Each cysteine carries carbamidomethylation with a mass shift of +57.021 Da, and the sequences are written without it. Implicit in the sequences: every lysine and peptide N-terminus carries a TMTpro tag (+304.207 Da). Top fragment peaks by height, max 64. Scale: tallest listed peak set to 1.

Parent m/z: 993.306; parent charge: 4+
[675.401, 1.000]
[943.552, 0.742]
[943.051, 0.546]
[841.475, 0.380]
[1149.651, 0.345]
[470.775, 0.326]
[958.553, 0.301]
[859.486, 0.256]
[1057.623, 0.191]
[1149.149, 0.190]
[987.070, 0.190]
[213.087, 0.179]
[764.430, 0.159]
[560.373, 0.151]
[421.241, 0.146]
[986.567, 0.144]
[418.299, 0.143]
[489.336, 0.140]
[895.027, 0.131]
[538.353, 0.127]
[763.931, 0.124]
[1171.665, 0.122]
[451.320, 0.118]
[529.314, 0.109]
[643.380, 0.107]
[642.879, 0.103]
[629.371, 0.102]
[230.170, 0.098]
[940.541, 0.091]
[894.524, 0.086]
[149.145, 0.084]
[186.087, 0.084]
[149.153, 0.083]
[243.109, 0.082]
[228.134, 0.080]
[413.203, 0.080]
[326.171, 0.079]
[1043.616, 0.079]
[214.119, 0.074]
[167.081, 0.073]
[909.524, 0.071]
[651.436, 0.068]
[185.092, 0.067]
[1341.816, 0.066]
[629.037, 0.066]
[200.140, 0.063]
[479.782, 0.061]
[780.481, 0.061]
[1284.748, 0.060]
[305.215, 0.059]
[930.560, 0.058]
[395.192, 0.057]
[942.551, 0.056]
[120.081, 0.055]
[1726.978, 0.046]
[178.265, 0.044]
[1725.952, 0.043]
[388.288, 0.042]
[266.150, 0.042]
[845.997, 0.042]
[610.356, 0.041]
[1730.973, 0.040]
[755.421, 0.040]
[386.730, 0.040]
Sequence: LAADPSVVNLGQGFPDISPPSYVKEELSK
How sure: 99%
Modified residues: only the fixed ones
Calculated mass: 3969.1921 Da
Matched intensity: 78%
Cleavages seen: 20 of 28
Organism: Mus musculus
Neutral mass: 3969.195 Da
Residues whose order the peaks leave open: P5-S6, G11-F14, P15-I17, S21-V23
Peak identities: b4 at 675.401, y11 2+ isotope at 943.552, y11 2+ at 943.051, b6-H2O at 841.475, y15 2+ isotope at 1149.651, b7 at 958.553, b6 at 859.486, b8 at 1057.623, y15 2+ at 1149.149, y12 2+ isotope at 987.070, internal-DP at 213.087, b3 at 560.373, y12 2+ at 986.567, b1 at 418.299, b2 at 489.336, y10 2+ isotope at 895.027, y2 at 538.353, b9 at 1171.665, y1 at 451.320, y11 3+ isotope at 629.371, b7-H2O at 940.541, y10 2+ at 894.524, internal-GQ at 186.087, internal-GQG at 243.109, internal-NL at 228.134, internal-PDIS at 413.203, internal-PDI at 326.171, internal-VN at 214.119, internal-PS-H2O at 167.081, y5 at 909.524, y3 at 651.436, internal-PS at 185.092, y6 at 1341.816, y11 3+ at 629.037, internal-NL-CO at 200.140, y4 at 780.481, b10 at 1284.748, cleaved tag at 305.215, a7 at 930.560, imm F at 120.081, y9 2+ at 845.997, internal-PSVVNL at 610.356

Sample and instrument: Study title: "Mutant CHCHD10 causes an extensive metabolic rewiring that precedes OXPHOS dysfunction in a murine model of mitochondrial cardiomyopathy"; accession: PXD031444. The material is from Mus musculus. Digestion of the proteins employed trypsin. Note that the data were acquired on Orbitrap Fusion Lumos with HCD fragmentation.